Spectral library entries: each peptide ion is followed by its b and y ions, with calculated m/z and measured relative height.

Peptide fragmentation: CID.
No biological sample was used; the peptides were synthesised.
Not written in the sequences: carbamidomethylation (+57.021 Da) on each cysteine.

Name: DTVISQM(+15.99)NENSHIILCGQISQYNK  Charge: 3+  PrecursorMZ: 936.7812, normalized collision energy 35
276.642 10 y4 2+
316.150 40 b3
424.219 70 y3
429.234 90 b4
440.730 10 y7 2+
469.241 20 y8 2+
516.266 40 b5
549.256 40 y9 2+
552.278 60 y4
605.798 100 y10 2+
639.310 230 y5
644.325 30 b6
662.340 50 y11 2+
686.794 30 b12 2+
718.882 40 y12 2+
743.336 90 b13 2+
752.394 140 y6
787.411 70 y13 2+
791.360 100 b7
799.878 130 b14 2+
830.927 140 y14 2+
856.420 220 b15 2+
880.452 120 y7
887.949 370 y15 2+
905.403 280 b8
952.470 50 y16 2+
964.946 20 b17 2+
1009.492 90 y17 2+
1028.975 90 b18 2+
1034.446 60 b9
1083.009 260 y18 2+
1085.517 310 b19 2+
1097.504 160 y9
1129.033 90 b20 2+
1147.039 160 y19 2+
1148.489 70 b10
1190.555 999 y20 2+
1193.062 100 b21 2+
1210.589 230 y10
1235.521 50 b11
1247.097 470 y21 2+
1274.594 150 b22 2+
1296.631 50 y22 2+
1323.673 50 y11
1331.615 180 b23 2+
1372.580 10 b12
1436.757 20 y12
1485.664 30 b13
1598.748 50 b14

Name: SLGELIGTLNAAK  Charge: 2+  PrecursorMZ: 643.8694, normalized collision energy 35
201.123 20 b2
218.150 20 y2
258.145 20 b3
289.187 20 y3
387.187 70 b4
403.230 120 y4
500.271 180 b5
515.301 20 y10 2+
516.314 90 y5
543.811 40 y11 2+
600.353 30 y12 2+
613.356 410 b6
617.362 190 y6
670.377 70 b7
674.383 999 y7
771.425 50 b8
787.467 480 y8
884.509 70 b9
900.551 210 y9
998.552 20 b10
1029.594 20 y10
1069.589 40 b11
1086.615 140 y11
1140.626 40 b12

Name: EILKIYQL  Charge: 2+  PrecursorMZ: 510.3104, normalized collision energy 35
243.134 341 b2
260.160 573 y2
356.218 49 b3
380.734 61 b6 2+
389.247 85 y6 2+
423.224 560 y3
444.763 999 b7 2+
445.789 195 y7 2+
484.313 97 b4
536.308 889 y4
597.397 73 b5
664.403 487 y5
760.460 219 b6
777.487 402 y6
888.519 317 b7
890.571 24 y7

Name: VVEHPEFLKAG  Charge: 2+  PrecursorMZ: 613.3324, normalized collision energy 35
199.144 30 b2
268.166 20 y5 2+
275.171 70 y3
281.653 10 b5 2+
328.187 30 b3
332.687 20 y6 2+
346.174 10 b6 2+
381.213 30 y7 2+
388.255 50 y4
419.708 20 b7 2+
449.743 160 y8 2+
465.246 350 b4
476.250 40 b8 2+
514.264 200 y9 2+
535.324 200 y5
540.298 240 b9 2+
562.298 220 b5
563.798 100 y10 2+
575.816 829 b10 2+
664.366 70 y6
691.341 130 b6
761.419 589 y7
838.409 150 b7
898.478 220 y8
951.493 999 b8
1027.521 130 y9
1079.588 120 b9
1126.589 10 y10

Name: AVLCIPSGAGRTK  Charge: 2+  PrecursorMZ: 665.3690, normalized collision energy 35
284.197 30 b3
387.217 30 y8 2+
444.228 140 b4
461.283 30 y4
523.774 70 y10 2+
532.320 10 y5
557.312 80 b5
580.316 250 y11 2+
589.342 30 y6
592.316 20 b12 2+
629.850 20 y12 2+
654.364 10 b6
676.374 30 y7
773.426 999 y8
869.455 10 b9
886.510 130 y9
1046.541 70 y10
1082.578 10 b11
1159.625 30 y11
1183.625 10 b12

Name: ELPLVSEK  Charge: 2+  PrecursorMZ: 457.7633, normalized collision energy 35
243.134 130 b2
276.155 20 y2
336.700 989 y6 2+
363.187 999 y3
462.256 90 y4
552.339 20 b5
575.340 30 y5
672.393 460 y6
785.477 20 y7

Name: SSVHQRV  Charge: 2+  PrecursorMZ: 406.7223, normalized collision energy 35
175.071 80 b2
270.132 999 b5 2+
274.187 130 y2
319.690 709 y5 2+
348.183 360 b6 2+
363.206 260 y6 2+
402.246 270 y3
411.199 40 b4
539.305 959 y4
638.373 140 y5

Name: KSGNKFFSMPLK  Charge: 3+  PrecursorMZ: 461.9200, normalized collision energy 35
147.113 40 y1
331.685 60 b6 2+
357.250 100 y3
361.699 20 y6 2+
387.199 30 b4
405.219 50 b7 2+
435.233 160 y7 2+
488.290 50 y4
499.281 30 y8 2+
514.255 30 b9 2+
515.294 150 b5
562.781 30 b10 2+
575.322 290 y5
584.813 170 y10 2+
619.324 340 b11 2+
628.329 999 y11 2+
722.391 300 y6
869.459 80 y7

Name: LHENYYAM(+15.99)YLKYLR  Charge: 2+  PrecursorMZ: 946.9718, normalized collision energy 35
380.193 182 b3
451.266 272 y3
579.361 272 y4
657.299 272 b5
657.795 182 b10 2+
692.445 182 y5
757.379 182 y11 2+
803.374 91 b12 2+
820.362 272 b6
821.900 272 y12 2+
855.509 272 y6
859.916 272 b13 2+
891.400 999 b7
1073.581 182 y8
1236.645 272 y9

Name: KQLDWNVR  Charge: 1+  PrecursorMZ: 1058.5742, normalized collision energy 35
370.245 10 b3
388.230 20 y3
485.272 20 b4
574.310 999 y4
671.351 50 b5
689.337 40 y5
785.394 50 b6
802.421 30 y6
884.462 160 b7
930.479 30 y7

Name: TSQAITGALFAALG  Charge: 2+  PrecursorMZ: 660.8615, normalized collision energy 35
189.123 26 y2
260.160 53 y3
317.146 26 b3
331.198 39 y4
388.183 66 b4
478.266 276 y5
501.267 631 b5
591.350 342 y6
602.314 329 b6
719.409 145 y8
730.373 263 b8
820.456 999 y9
843.457 329 b9
933.540 53 y10
990.525 145 b10
1004.578 26 y11
1061.563 105 b11
1132.636 342 y12